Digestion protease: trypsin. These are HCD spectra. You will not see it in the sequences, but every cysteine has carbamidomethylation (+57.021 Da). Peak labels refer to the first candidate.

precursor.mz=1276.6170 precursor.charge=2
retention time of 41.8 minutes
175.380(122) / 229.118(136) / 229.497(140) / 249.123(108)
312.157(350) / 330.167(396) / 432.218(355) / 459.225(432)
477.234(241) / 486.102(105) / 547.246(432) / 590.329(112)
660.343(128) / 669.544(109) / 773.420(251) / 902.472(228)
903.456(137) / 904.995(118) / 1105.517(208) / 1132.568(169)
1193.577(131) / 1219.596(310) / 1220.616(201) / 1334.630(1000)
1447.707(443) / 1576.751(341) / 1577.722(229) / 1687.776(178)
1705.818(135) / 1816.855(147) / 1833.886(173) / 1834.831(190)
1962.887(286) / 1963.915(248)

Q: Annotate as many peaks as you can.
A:
m/z 229.118: b2
m/z 249.123: int. TF
m/z 312.157: b3-H2O
m/z 330.167: b3
m/z 432.218: y3
m/z 459.225: b4-H2O
m/z 477.234: b4
m/z 547.246: y4
m/z 590.329: b5
m/z 660.343: y5
m/z 773.420: y6
m/z 902.472: y7
m/z 1105.517: b9
m/z 1132.568: y9
m/z 1219.596: y10
m/z 1334.630: y11
m/z 1447.707: y12
m/z 1576.751: y13
m/z 1687.776: y14-NH3
m/z 1816.855: y15-NH3
m/z 1833.886: y15
m/z 1962.887: y16

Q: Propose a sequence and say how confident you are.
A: DLTFIEEQEIN(+0.98)SMVELIDQER (secure)

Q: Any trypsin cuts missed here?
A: Zero missed sites.

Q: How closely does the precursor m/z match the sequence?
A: Theoretical m/z = 1276.6073, thus error = +7.6 ppm.

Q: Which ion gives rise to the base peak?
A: At m/z 1334.630 the ion is y11, which denotes the last 11 residues (NSMVELIDQER), charge 1+.

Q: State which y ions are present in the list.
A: y3, y4, y5, y6, y7, y9, y10, y11, y12, y13, y15 and y16.